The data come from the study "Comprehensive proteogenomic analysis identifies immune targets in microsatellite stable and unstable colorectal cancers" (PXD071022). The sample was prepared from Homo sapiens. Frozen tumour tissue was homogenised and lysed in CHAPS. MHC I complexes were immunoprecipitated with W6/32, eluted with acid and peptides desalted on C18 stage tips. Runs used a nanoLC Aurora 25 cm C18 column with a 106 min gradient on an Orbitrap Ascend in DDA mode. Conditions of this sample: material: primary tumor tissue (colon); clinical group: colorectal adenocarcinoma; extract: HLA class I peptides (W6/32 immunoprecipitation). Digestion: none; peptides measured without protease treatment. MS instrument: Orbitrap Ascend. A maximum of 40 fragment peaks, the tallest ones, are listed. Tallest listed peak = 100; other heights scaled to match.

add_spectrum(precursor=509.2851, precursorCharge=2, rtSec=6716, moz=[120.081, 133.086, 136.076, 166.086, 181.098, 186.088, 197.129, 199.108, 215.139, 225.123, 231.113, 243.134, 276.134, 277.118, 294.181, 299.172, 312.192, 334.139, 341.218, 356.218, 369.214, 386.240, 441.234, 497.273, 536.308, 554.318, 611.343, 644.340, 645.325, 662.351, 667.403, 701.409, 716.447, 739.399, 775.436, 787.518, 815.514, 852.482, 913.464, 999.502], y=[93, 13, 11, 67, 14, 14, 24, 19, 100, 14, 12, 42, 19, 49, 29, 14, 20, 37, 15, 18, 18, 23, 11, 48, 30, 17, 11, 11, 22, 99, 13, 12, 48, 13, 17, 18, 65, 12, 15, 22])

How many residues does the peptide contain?
9 residues in total.

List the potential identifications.
EIIPTLGQF, probability 99%

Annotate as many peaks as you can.
166.086 = y1, 662.351 = y6, 775.436 = y7, 243.134 = b2, 356.218 = b3, 554.318 = b5, 667.403 = b6, 852.482 = b8, 276.134 = y2-H2O, 277.118 = y2-NH3, 334.139 = y3-NH3, 644.340 = y6-H2O, 645.325 = y6-NH3, 225.123 = b2-H2O, 536.308 = b5-H2O, 215.139 = a2, 181.098 = internal PT-H2O, 186.088 = internal GQ, 199.108 = internal PT, 294.181 = internal IPT-H2O, 299.172 = internal LGQ, 312.192 = internal IPT, 369.214 = internal PTLG, 497.273 = internal PTLGQ, 120.081 = immonium F

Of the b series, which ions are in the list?
b2, b3, b5, b6 and b8.